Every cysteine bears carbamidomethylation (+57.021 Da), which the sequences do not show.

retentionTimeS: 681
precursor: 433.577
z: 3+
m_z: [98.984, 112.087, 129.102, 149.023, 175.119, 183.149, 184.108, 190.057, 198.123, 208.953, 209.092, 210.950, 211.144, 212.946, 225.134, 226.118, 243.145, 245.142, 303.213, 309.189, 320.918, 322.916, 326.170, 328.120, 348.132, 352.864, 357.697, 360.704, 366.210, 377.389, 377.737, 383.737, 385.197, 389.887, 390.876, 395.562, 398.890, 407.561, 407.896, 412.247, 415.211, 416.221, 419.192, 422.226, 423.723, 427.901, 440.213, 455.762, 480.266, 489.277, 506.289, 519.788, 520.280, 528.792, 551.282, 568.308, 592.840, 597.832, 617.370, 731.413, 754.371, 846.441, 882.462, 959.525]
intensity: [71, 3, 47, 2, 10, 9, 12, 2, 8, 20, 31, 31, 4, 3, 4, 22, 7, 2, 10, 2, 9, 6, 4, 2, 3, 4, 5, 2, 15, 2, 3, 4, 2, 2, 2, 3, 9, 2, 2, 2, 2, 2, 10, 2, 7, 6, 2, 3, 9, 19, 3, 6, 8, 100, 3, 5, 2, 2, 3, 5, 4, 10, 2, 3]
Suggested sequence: NKPLDNKGEKR
Posterior probability: 0.99
Molecular formula: C54H95N19O18; Calculated monoisotopic mass: 1297.7102 Da; Share of listed intensity explained: 49%; Bonds covered: 9 of 10; Taxon: Homo sapiens
Assignments: 112.087 (immonium R-NH3); 175.119 (y_1); 183.149 (internal PL-CO); 211.144 (internal PL); 225.134 (b_2-H2O); 226.118 (b_2-NH3); 243.145 (b_2); 245.142 (y_4 2+); 303.213 (y_2); 309.189 (y_5 2+); 326.170 (internal PLD); 352.864 (y_9 3+); 357.697 (y_6-NH3 2+); 366.210 (y_6 2+); 395.562 (y_10 3+); 415.211 (y_7-NH3 2+); 423.723 (y_7 2+); 427.901 (precursor-NH3 3+); 440.213 (internal PLDN); 480.266 (y_8 2+); 489.277 (y_4); 519.788 (y_9-H2O 2+); 520.280 (y_9-NH3 2+); 528.792 (y_9 2+); 551.282 (b_5-NH3); 568.308 (b_5); 592.840 (y_10 2+); 617.370 (y_5); 731.413 (y_6); 846.441 (y_7); 959.525 (y_8)

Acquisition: The sample was taken from Homo sapiens. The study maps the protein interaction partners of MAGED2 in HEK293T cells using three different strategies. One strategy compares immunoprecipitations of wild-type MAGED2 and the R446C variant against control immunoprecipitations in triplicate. Recorded for this sample: strain: HEK293T; material: cells. Cleaved with trypsin. Note that fragmentation was by HCD.